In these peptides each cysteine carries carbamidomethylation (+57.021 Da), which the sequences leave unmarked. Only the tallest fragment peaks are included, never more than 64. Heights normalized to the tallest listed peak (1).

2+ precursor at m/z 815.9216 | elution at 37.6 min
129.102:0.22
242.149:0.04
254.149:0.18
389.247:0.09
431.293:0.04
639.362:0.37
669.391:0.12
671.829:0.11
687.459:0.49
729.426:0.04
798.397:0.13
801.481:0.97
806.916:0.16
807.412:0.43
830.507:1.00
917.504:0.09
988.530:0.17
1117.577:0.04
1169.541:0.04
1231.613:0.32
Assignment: ASIQNEADN[Deamidated]GLKNKK - outside chance
Observed mass: 1629.829 Da
Annotation:
y6 687.459
precursor-NH3 2+ 807.412
y11 1231.613
y1-H2O 129.102
b3-H2O 254.149
y9 988.530
precursor-H2O 2+ 806.916
y12-NH3 2+ 671.829
y8 917.504
y3 389.247
y10 1117.577
int. IQ 242.149

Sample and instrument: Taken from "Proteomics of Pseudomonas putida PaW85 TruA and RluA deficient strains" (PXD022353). The analysed material came from Pseudomonas putida KT2440. Recorded for this sample: strain: PaW85 (KT2440 isogenic); material: whole cells; genotype: rluA deletion; medium: M9 glucose + casamino acids; time: mid-log phase. The digest was prepared with trypsin. For these measurements the instrument was LTQ Orbitrap XL.